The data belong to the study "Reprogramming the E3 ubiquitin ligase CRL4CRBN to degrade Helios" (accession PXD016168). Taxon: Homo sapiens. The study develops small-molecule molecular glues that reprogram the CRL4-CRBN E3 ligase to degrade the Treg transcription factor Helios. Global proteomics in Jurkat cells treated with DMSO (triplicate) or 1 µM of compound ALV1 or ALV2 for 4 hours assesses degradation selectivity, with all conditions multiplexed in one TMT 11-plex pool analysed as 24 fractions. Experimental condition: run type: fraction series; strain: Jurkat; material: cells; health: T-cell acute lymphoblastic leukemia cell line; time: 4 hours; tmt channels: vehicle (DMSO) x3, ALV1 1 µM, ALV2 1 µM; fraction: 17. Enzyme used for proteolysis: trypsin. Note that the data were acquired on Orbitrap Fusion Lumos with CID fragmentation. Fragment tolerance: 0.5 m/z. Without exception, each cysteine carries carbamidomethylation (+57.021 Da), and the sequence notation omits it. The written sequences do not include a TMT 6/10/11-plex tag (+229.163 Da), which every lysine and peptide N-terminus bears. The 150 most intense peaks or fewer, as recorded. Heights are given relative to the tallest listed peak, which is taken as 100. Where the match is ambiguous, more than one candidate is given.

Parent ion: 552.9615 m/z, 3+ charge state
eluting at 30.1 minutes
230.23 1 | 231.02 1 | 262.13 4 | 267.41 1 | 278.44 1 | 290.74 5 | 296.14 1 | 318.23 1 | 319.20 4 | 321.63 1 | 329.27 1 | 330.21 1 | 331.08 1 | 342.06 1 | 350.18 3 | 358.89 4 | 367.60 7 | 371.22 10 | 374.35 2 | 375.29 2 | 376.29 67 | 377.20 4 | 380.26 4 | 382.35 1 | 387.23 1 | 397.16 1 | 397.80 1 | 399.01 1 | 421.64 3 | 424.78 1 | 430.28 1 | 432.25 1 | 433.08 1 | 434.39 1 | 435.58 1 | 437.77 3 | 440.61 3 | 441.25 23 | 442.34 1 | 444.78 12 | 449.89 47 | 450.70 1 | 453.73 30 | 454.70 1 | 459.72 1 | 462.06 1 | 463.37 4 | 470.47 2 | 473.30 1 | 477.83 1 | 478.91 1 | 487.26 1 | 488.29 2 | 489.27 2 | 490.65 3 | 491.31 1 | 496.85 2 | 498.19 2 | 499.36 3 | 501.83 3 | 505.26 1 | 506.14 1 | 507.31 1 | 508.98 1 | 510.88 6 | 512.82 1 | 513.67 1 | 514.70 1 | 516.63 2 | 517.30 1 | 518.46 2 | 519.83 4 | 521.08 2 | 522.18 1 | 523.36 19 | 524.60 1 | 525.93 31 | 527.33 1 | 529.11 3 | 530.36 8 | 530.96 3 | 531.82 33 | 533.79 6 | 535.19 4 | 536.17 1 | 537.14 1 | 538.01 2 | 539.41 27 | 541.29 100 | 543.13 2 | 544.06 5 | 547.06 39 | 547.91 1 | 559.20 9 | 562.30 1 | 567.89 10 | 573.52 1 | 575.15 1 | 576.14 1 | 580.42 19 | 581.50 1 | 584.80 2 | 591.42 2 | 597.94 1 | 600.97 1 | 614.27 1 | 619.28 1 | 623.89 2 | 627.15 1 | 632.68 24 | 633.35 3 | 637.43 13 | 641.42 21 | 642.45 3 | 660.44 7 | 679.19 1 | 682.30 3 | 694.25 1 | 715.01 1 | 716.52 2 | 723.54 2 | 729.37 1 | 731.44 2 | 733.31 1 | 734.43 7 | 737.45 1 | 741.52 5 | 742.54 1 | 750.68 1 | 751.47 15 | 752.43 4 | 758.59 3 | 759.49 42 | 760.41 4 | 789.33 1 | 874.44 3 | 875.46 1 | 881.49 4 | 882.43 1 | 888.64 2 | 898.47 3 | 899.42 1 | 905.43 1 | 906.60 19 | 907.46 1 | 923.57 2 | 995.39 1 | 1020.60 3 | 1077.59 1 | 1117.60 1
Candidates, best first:
1. VTETVM(+15.99)NGGM(+15.99)K [0.99]
Chemical formula: C63[13C]8H123N15[15N]2O23S2 | Calculated monoisotopic mass: 1655.8628 Da | Error: -0.1 ppm | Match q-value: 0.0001 | Taxon: Homo sapiens | Stretches of unproven order: V1-T4
Marked peaks: y1 at 376.29, y2 at 523.36, y3 at 580.42, y3^2+ at 290.74, y4 at 637.43, y4^2+ at 319.20, y5 at 751.47, y6 at 898.47, y6^2+ at 449.89, y7^2+ at 499.36, b4 at 660.44, b5 at 759.49, b5^2+ at 380.26, b6 at 906.60, b6^2+ at 453.73, b7 at 1020.60, b7^2+ at 510.88, b8^2+ at 539.41, b9^2+ at 567.89, b10^2+ at 641.42, y5-NH3 at 734.43, y6-NH3 at 881.49, b5-H2O at 741.52, b5-H2O^2+ at 371.22, b6-H2O^2+ at 444.78, p-H2O^3+ at 547.06, y1 M+1 at 377.20, y3 M+1 at 581.50, b5-H2O M+1 at 742.54, y5 M+1 at 752.43, b5 M+1 at 760.41, y6-NH3 M+1 at 882.43, y6 M+1 at 899.42, b6 M+1 at 907.46